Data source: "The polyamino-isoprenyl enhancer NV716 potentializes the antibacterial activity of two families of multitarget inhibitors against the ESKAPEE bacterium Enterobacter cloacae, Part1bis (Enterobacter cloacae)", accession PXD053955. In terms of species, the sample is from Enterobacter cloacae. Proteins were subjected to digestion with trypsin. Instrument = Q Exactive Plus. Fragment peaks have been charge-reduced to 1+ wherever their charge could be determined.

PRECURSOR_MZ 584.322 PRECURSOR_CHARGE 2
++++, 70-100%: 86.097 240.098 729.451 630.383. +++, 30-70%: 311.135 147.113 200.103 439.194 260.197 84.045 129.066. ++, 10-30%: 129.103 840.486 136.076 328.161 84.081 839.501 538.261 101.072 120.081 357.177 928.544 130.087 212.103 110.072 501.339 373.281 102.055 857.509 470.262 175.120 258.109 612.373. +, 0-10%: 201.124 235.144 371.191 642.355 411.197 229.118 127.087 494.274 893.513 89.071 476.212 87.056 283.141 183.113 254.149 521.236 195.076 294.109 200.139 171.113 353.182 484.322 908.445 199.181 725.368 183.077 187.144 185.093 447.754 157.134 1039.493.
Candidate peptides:
  (pyro)-QQAQVEQILK (near certain, 99%)
Modifications: cyclisation to pyroglutamate on the N-terminus
Elemental formula: C51H86N14O17
Theoretical neutral mass: 1166.6295 Da
Protein match: Alanine--tRNA ligase (alaS, A0A7H8UDQ4)
Protein positions: 352-361
Taxon: Enterobacter cloacae
Precursor neutral mass: 1166.629 Da
Stretches of unproven order: Q1-Q2
Ion assignments: 147.113 is y1 | 260.197 is y2 | 373.281 is y3 | 501.339 is y4 | 630.383 is y5 | 729.451 is y6 | 857.509 is y7 | 928.544 is y8 | 240.098 is b2 | 311.135 is b3 | 439.194 is b4 | 538.261 is b5 | 908.445 is b8 | 129.103 is y1-H2O | 130.087 is y1-NH3 | 612.373 is y5-H2O | 839.501 is y7-H2O | 840.486 is y7-NH3 | 294.109 is b3-NH3 | 521.236 is b5-NH3 | 84.045 is a1 | 212.103 is a2 | 283.141 is a3 | 411.197 is a4 | 200.103 is int(QA) | 201.124 is int(VE-CO) | 229.118 is int(VE) | 258.109 is int(EQ) | 328.161 is int(QAQ) | 353.182 is int(EQI-H2O) | 357.177 is int(QVE) | 371.191 is int(EQI) | 470.262 is int(VEQI) | 84.081 is imm. K-NH3 | 86.097 is imm. L/I | 101.072 is imm. Q | 102.055 is imm. E